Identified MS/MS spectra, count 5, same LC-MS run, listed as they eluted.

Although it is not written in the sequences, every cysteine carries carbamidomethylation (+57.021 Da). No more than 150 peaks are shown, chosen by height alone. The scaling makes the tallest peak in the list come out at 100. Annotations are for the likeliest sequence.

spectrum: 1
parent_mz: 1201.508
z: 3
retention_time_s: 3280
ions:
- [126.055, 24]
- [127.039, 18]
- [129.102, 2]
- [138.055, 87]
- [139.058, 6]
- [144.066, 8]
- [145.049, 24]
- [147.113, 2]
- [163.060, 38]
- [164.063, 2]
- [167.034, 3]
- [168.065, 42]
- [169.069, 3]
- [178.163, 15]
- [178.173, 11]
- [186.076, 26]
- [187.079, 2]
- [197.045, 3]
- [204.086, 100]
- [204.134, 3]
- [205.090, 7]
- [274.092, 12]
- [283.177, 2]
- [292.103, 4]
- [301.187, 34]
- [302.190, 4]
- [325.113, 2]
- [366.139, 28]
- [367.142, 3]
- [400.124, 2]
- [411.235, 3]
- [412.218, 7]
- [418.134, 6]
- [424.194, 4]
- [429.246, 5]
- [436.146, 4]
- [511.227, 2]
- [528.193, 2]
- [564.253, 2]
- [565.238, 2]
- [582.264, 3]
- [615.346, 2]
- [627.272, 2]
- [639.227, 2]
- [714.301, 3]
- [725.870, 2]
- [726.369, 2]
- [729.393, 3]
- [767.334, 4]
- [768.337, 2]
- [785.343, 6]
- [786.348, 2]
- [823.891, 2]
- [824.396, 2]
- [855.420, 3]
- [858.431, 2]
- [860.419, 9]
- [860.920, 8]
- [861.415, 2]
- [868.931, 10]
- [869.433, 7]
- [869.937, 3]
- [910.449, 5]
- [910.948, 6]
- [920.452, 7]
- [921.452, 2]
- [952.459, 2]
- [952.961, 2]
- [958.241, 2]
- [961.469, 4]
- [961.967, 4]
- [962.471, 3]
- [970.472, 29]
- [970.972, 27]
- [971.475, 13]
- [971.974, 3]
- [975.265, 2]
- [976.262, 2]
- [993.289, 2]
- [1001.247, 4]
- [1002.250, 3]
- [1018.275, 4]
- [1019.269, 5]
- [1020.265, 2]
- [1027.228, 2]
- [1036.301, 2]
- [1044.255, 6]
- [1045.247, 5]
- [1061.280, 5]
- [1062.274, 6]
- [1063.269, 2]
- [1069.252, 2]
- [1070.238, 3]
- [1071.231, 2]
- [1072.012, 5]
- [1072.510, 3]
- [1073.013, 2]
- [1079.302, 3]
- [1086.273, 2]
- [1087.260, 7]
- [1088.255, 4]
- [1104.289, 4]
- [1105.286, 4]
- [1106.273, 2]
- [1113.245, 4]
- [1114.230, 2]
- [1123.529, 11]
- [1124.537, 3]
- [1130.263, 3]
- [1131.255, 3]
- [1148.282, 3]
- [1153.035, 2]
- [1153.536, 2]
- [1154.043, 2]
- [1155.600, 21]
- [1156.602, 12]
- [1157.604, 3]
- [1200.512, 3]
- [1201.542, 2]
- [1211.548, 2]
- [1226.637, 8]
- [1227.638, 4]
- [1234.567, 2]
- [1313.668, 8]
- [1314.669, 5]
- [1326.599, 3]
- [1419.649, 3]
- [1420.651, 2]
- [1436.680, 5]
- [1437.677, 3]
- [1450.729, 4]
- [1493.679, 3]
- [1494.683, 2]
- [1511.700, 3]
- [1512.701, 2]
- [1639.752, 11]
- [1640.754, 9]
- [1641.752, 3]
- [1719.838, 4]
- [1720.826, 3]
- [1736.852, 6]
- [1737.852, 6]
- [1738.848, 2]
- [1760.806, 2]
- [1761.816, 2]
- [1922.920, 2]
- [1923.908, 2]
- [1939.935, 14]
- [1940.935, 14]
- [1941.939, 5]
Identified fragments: 147.113 -> y1 | 204.134 -> y2 | 301.187 -> y3 | 429.246 -> y4 | 615.346 -> y6 | 729.393 -> y7 | 858.431 -> y8 | 1155.600 -> y11 | 1226.637 -> y12 | 1313.668 -> y13 | 1450.729 -> y14 | 725.870 -> y14++ | 424.194 -> b4 | 511.227 -> b5 | 582.264 -> b6 | 1436.680 -> b14 | 129.102 -> y1-H2O | 283.177 -> y3-H2O | 411.235 -> y4-H2O | 412.218 -> y4-NH3 | 564.253 -> b6-H2O | 565.238 -> b6-NH3 | 1419.649 -> b14-NH3 | 138.055 -> HexNAc fragment | 144.066 -> HexNAc fragment | 168.065 -> HexNAc-2H2O | 186.076 -> HexNAc-H2O | 204.086 -> HexNAc | 366.139 -> HexHexNAc | 528.193 -> Hex2HexNAc | 868.931 -> Y0++ | 970.472 -> Y1++ | 1072.012 -> Y2++ | 1153.035 -> Y3++ | 1736.852 -> Y0 | 1939.935 -> Y1 | 139.058 -> HexNAc fragment 13C | 169.069 -> HexNAc-2H2O 13C | 187.079 -> HexNAc-H2O 13C | 205.090 -> HexNAc 13C | 302.190 -> y3 13C | 367.142 -> HexHexNAc 13C | 726.369 -> y14++ 13C | 869.433 -> Y0++ 13C | 869.937 -> Y0++ 13C2 | 970.972 -> Y1++ 13C | 971.475 -> Y1++ 13C2 | 971.974 -> Y1++ 13C3 | 1072.510 -> Y2++ 13C | 1073.013 -> Y2++ 13C2 | 1153.536 -> Y3++ 13C | 1154.043 -> Y3++ 13C2 | 1156.602 -> y11 13C | 1157.604 -> y11 13C2 | 1227.638 -> y12 13C | 1314.669 -> y13 13C | 1420.651 -> b14-NH3 13C | 1437.677 -> b14 13C | 1737.852 -> Y0 13C | 1738.848 -> Y0 13C2 | 1940.935 -> Y1 13C | 1941.939 -> Y1 13C2
Match: TANHSAPSLENSVQPGK carrying about 1865 Da of N-glycan of unsettled composition, taking the precursor as the M+1 isotope peak
Assignment confidence: 90%
Lower-ranked matches: none
Precursor neutral mass: 3601.502 Da

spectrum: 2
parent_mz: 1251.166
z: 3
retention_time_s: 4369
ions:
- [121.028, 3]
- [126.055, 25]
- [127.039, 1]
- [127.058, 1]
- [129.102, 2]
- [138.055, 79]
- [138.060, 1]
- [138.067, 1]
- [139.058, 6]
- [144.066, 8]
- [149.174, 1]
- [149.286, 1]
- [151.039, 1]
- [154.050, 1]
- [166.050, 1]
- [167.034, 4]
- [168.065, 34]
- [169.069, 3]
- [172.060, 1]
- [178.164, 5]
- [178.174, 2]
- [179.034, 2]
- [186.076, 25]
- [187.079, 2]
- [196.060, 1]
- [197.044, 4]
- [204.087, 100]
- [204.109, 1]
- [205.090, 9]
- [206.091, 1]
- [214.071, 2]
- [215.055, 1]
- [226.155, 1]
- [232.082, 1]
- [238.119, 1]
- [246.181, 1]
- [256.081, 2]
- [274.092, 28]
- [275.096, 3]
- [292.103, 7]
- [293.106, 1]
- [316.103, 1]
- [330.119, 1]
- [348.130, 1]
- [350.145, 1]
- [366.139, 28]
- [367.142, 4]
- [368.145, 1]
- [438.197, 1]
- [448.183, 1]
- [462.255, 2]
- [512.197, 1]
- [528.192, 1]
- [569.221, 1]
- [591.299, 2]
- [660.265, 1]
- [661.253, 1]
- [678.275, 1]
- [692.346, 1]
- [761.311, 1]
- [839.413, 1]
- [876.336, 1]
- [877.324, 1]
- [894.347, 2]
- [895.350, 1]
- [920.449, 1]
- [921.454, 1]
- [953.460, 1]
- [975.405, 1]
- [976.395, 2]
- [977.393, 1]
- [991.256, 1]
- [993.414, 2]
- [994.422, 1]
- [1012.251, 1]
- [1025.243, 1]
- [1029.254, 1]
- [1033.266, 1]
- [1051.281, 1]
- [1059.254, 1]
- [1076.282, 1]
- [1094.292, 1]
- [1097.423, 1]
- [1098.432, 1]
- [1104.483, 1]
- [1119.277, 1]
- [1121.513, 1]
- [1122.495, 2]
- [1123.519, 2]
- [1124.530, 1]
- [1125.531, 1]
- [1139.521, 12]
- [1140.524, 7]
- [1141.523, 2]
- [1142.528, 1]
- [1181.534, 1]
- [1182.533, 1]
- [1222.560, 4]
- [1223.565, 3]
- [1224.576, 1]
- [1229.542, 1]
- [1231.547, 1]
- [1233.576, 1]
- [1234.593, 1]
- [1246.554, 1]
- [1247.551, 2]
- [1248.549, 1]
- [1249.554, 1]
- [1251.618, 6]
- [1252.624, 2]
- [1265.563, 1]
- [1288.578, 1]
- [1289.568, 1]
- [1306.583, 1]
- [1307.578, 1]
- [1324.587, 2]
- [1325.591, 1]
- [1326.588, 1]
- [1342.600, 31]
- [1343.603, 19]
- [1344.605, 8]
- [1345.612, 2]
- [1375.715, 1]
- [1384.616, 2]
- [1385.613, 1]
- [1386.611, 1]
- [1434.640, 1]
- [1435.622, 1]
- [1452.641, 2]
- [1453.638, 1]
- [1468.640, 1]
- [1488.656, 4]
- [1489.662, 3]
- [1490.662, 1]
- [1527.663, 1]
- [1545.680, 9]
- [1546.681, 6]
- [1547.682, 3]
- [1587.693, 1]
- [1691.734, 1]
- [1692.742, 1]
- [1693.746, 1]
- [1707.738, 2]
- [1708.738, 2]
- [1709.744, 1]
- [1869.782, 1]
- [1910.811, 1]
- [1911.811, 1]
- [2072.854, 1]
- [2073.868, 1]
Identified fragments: 462.255 -> y4 | 591.299 -> y5 | 692.346 -> y6 | 894.347 -> b8 | 993.414 -> b9 | 129.102 -> y1-H2O | 877.324 -> b8-NH3 | 976.395 -> b9-NH3 | 138.055 -> HexNAc fragment | 144.066 -> HexNAc fragment | 168.065 -> HexNAc-2H2O | 186.076 -> HexNAc-H2O | 204.087 -> HexNAc | 274.092 -> NeuAc-H2O | 292.103 -> NeuAc | 366.139 -> HexHexNAc | 512.197 -> HexHexNAcFuc | 528.192 -> Hex2HexNAc | 1139.521 -> Y0 | 1342.600 -> Y1 | 1488.656 -> Y1+Fuc | 1545.680 -> Y2 | 1691.734 -> Y2+Fuc | 1707.738 -> Y3 | 139.058 -> HexNAc fragment 13C | 169.069 -> HexNAc-2H2O 13C | 187.079 -> HexNAc-H2O 13C | 205.090 -> HexNAc 13C | 206.091 -> HexNAc 13C2 | 275.096 -> NeuAc-H2O 13C | 293.106 -> NeuAc 13C | 367.142 -> HexHexNAc 13C | 368.145 -> HexHexNAc 13C2 | 895.350 -> b8 13C | 977.393 -> b9-NH3 13C | 994.422 -> b9 13C | 1140.524 -> Y0 13C | 1141.523 -> Y0 13C2 | 1142.528 -> Y0 13C3 | 1343.603 -> Y1 13C | 1344.605 -> Y1 13C2 | 1345.612 -> Y1 13C3 | 1489.662 -> Y1+Fuc 13C | 1490.662 -> Y1+Fuc 13C2 | 1546.681 -> Y2 13C | 1547.682 -> Y2 13C2 | 1692.742 -> Y2+Fuc 13C | 1693.746 -> Y2+Fuc 13C2 | 1708.738 -> Y3 13C | 1709.744 -> Y3 13C2
Match: GENFTETDVK carrying about 2612 Da of N-glycan of unsettled composition
Assignment confidence: 90%
Lower-ranked matches: none
Precursor neutral mass: 3750.476 Da

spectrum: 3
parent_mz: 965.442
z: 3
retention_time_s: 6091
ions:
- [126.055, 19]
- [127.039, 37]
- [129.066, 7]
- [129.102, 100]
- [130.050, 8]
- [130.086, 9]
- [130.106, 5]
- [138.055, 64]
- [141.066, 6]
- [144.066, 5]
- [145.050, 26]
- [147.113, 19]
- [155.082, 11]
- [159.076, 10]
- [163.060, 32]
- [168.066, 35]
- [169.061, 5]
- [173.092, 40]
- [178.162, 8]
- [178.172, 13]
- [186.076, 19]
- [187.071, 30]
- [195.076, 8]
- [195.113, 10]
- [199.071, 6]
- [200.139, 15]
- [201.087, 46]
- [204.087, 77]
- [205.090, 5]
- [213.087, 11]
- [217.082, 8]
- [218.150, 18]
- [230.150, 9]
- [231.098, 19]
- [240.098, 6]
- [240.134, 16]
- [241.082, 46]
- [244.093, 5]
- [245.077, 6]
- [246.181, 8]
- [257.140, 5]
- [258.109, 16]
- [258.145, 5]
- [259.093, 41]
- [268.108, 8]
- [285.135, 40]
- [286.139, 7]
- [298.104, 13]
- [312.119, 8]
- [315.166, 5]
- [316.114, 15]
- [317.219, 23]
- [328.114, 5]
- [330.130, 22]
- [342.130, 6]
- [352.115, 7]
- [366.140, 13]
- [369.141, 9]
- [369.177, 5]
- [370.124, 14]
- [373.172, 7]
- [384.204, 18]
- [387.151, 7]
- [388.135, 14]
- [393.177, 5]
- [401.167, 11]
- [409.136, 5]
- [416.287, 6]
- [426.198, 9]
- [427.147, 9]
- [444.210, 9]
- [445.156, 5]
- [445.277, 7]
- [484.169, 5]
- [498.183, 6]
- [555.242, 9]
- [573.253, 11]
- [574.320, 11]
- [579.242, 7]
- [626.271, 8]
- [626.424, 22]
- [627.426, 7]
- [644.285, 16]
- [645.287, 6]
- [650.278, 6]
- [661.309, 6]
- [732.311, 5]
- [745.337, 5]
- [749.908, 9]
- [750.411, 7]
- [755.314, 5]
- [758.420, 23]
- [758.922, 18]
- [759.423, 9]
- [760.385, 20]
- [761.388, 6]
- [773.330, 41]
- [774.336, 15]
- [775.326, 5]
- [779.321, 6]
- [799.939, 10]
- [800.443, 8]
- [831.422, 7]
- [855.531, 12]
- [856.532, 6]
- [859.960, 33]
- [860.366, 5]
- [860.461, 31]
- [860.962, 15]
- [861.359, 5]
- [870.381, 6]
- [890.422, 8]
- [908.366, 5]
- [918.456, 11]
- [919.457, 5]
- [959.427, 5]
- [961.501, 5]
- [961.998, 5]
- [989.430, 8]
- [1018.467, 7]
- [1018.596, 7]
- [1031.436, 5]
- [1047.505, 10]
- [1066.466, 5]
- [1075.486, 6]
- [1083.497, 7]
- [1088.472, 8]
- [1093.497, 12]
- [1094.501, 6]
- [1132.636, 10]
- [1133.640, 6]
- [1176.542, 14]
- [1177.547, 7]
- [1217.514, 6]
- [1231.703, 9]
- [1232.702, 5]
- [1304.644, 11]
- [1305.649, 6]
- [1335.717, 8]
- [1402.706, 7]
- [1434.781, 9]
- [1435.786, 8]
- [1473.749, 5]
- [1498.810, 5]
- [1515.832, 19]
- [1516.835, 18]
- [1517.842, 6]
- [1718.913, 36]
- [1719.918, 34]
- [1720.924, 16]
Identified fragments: 147.113 -> y1 | 246.181 -> y2 | 317.219 -> y3 | 416.287 -> y4 | 626.424 -> y6 | 855.531 -> y8 | 1018.596 -> y9 | 1132.636 -> y10 | 1231.703 -> y11 | 285.135 -> b2 | 384.204 -> b3 | 661.309 -> b5 | 890.422 -> b7 | 129.102 -> y1-H2O | 130.086 -> y1-NH3 | 644.285 -> b5-NH3 | 373.172 -> b6-NH3++ | 138.055 -> HexNAc fragment | 168.066 -> HexNAc-2H2O | 186.076 -> HexNAc-H2O | 204.087 -> HexNAc | 366.140 -> HexHexNAc | 758.420 -> Y0++ | 859.960 -> Y1++ | 1515.832 -> Y0 | 1718.913 -> Y1 | 393.177 -> internal YTQ | 130.106 -> y1-H2O 13C | 205.090 -> HexNAc 13C | 286.139 -> b2 13C | 627.426 -> y6 13C | 645.287 -> b5-NH3 13C | 758.922 -> Y0++ 13C | 759.423 -> Y0++ 13C2 | 856.532 -> y8 13C | 860.461 -> Y1++ 13C | 860.962 -> Y1++ 13C2 | 1133.640 -> y10 13C | 1232.702 -> y11 13C | 1516.835 -> Y0 13C | 1517.842 -> Y0 13C2 | 1719.918 -> Y1 13C | 1720.924 -> Y1 13C2
Match: FHVN(+1378.48)YTQPLVAVK
Assignment confidence: 90%
Lower-ranked matches: none
Monoisotopic mass: 2893.3002 Da | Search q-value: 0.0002 | Precursor neutral mass: 2893.304 Da

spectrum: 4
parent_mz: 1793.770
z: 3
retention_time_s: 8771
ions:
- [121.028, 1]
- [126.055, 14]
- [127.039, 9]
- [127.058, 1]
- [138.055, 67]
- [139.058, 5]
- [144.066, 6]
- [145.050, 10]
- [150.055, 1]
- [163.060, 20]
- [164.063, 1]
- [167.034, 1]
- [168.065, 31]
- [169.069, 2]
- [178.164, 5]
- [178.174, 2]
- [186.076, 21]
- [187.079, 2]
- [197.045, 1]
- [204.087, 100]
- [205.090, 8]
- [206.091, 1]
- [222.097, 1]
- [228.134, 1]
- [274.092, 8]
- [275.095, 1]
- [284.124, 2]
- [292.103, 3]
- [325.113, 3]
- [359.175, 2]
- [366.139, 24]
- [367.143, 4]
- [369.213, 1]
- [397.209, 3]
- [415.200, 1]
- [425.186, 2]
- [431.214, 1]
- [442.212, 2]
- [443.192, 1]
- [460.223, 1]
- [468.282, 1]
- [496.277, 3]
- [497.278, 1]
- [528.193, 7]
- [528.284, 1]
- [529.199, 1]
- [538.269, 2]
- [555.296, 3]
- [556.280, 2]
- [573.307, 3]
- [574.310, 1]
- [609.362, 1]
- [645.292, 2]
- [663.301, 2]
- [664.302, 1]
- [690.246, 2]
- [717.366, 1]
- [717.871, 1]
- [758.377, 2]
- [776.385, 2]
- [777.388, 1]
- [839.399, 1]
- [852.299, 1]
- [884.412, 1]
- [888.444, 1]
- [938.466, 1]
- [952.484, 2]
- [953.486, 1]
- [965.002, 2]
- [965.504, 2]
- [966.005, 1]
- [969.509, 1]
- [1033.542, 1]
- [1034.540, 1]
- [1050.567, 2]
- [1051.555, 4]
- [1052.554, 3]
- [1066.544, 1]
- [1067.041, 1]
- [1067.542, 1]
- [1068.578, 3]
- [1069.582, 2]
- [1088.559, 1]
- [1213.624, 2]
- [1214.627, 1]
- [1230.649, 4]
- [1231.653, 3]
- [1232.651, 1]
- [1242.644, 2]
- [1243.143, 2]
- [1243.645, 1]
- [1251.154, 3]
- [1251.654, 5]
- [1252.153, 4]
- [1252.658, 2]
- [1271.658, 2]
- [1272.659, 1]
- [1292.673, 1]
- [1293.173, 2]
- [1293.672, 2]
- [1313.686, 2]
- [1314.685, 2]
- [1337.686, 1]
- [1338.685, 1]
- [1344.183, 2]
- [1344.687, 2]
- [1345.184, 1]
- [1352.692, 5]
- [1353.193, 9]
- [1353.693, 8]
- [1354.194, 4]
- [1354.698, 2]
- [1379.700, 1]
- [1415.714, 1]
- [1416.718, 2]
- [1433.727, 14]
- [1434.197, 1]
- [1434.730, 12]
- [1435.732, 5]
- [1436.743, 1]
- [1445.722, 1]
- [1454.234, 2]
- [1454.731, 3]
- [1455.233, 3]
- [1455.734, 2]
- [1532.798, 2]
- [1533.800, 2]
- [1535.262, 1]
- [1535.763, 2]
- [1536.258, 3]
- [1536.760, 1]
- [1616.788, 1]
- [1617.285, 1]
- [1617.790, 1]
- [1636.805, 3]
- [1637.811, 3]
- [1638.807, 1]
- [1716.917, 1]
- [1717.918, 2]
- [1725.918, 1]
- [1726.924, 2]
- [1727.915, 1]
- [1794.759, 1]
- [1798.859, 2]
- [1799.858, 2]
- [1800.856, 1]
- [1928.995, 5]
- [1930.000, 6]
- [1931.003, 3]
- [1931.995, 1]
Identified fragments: 1230.649 -> y11 | 1725.918 -> y16 | 228.134 -> b2 | 359.175 -> b3 | 460.223 -> b4 | 573.307 -> b5 | 969.509 -> b9 | 1068.578 -> b10 | 1213.624 -> y11-NH3 | 442.212 -> b4-H2O | 443.192 -> b4-NH3 | 555.296 -> b5-H2O | 556.280 -> b5-NH3 | 839.399 -> b8-NH3 | 952.484 -> b9-NH3 | 1050.567 -> b10-H2O | 1051.555 -> b10-NH3 | 138.055 -> HexNAc fragment | 144.066 -> HexNAc fragment | 168.065 -> HexNAc-2H2O | 186.076 -> HexNAc-H2O | 204.087 -> HexNAc | 274.092 -> NeuAc-H2O | 292.103 -> NeuAc | 366.139 -> HexHexNAc | 528.193 -> Hex2HexNAc | 1251.154 -> Y1++ | 1352.692 -> Y2++ | 1433.727 -> Y3++ | 284.124 -> internal PDA | 397.209 -> internal LPDA | 496.277 -> internal PDALV | 139.058 -> HexNAc fragment 13C | 169.069 -> HexNAc-2H2O 13C | 187.079 -> HexNAc-H2O 13C | 205.090 -> HexNAc 13C | 206.091 -> HexNAc 13C2 | 275.095 -> NeuAc-H2O 13C | 367.143 -> HexHexNAc 13C | 497.278 -> internal PDALV 13C | 529.199 -> Hex2HexNAc 13C | 574.310 -> b5 13C | 953.486 -> b9-NH3 13C | 1052.554 -> b10-NH3 13C | 1069.582 -> b10 13C | 1214.627 -> y11-NH3 13C | 1231.653 -> y11 13C | 1232.651 -> y11 13C2 | 1251.654 -> Y1++ 13C | 1252.153 -> Y1++ 13C2 | 1252.658 -> Y1++ 13C3 | 1353.193 -> Y2++ 13C | 1353.693 -> Y2++ 13C2 | 1354.194 -> Y2++ 13C3 | 1726.924 -> y16 13C | 1727.915 -> y16 13C2
Match: LNMTLPDALVPTFSISNHSLK carrying about 3081 Da of N-glycan of unsettled composition
Assignment confidence: 90%
Lower-ranked matches: none
Precursor neutral mass: 5378.288 Da

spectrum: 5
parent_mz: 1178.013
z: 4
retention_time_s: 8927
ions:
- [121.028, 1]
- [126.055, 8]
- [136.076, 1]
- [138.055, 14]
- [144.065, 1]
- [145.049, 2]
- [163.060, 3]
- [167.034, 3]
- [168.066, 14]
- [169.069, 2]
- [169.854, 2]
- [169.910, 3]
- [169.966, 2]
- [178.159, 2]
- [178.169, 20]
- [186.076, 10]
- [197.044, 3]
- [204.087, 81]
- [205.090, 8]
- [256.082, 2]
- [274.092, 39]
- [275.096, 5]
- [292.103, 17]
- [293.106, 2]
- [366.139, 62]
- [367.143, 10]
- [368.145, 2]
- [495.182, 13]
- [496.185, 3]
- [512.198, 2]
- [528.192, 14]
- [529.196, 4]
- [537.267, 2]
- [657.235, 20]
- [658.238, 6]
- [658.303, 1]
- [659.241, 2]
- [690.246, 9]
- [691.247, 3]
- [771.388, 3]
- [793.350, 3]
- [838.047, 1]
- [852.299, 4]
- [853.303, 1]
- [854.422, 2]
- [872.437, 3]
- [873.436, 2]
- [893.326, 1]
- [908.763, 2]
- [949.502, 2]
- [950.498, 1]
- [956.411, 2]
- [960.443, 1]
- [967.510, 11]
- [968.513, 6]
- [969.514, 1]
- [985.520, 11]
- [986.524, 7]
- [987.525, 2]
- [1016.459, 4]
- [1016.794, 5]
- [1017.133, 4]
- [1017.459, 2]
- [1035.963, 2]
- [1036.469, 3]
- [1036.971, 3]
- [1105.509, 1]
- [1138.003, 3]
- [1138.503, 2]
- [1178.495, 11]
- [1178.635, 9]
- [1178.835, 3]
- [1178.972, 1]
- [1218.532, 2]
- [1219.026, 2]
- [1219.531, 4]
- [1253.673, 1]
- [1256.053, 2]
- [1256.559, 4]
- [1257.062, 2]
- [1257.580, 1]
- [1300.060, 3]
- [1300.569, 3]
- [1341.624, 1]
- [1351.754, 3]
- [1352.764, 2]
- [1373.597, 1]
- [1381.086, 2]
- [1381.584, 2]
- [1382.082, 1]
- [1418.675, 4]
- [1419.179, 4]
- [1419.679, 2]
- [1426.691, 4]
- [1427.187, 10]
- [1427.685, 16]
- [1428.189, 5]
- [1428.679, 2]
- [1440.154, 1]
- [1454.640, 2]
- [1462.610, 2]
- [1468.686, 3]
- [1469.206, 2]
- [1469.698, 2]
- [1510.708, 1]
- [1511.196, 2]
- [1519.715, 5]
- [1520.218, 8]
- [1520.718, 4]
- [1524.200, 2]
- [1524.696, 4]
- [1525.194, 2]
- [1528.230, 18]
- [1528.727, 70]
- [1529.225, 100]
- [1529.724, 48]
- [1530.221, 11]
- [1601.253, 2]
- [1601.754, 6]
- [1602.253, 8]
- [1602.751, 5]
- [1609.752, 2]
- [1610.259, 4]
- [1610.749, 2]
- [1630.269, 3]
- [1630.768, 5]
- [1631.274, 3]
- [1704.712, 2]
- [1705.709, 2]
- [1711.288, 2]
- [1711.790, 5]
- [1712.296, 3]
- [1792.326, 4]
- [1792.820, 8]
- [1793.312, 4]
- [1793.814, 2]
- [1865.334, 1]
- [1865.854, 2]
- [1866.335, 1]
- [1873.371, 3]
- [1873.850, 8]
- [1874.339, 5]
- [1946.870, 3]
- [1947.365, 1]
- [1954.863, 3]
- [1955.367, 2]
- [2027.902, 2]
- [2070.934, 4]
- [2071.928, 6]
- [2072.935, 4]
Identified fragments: 793.350 -> y7 | 956.411 -> y8 | 658.303 -> b7 | 771.388 -> b8 | 872.437 -> b9 | 985.520 -> b10 | 1351.754 -> b14 | 854.422 -> b9-H2O | 967.510 -> b10-H2O | 138.055 -> HexNAc fragment | 144.065 -> HexNAc fragment | 168.066 -> HexNAc-2H2O | 186.076 -> HexNAc-H2O | 204.087 -> HexNAc | 274.092 -> NeuAc-H2O | 292.103 -> NeuAc | 366.139 -> HexHexNAc | 512.198 -> HexHexNAcFuc | 528.192 -> Hex2HexNAc | 657.235 -> HexHexNAcNeuAc | 1426.691 -> Y0++ | 1528.230 -> Y1++ | 1601.253 -> Y1+Fuc++ | 136.076 -> imm Y | 169.069 -> HexNAc-2H2O 13C | 205.090 -> HexNAc 13C | 275.096 -> NeuAc-H2O 13C | 293.106 -> NeuAc 13C | 367.143 -> HexHexNAc 13C | 368.145 -> HexHexNAc 13C2 | 529.196 -> Hex2HexNAc 13C | 658.238 -> HexHexNAcNeuAc 13C | 659.241 -> HexHexNAcNeuAc 13C2 | 873.436 -> b9 13C | 968.513 -> b10-H2O 13C | 969.514 -> b10-H2O 13C2 | 986.524 -> b10 13C | 987.525 -> b10 13C2 | 1352.764 -> b14 13C | 1427.187 -> Y0++ 13C | 1427.685 -> Y0++ 13C2 | 1428.189 -> Y0++ 13C3 | 1601.754 -> Y1+Fuc++ 13C | 1602.253 -> Y1+Fuc++ 13C2 | 1602.751 -> Y1+Fuc++ 13C3
Match: AEAVGETLTLPGLVSADN(+1856.66)GTYTCEAANK
Assignment confidence: 90%
Lower-ranked matches: none
Monoisotopic mass: 4708.0101 Da | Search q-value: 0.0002 | Precursor neutral mass: 4708.023 Da

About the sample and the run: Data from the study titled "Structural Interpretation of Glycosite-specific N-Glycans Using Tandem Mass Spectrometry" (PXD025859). Sample details: organism: Mus musculus; material: brain; treatment: untreated; extract: C18 desalting, MAX then HILIC glycopeptide enrichment. The peptides result from digestion with trypsin. Acquisition details: instrument Orbitrap Fusion Lumos, fragmentation HCD.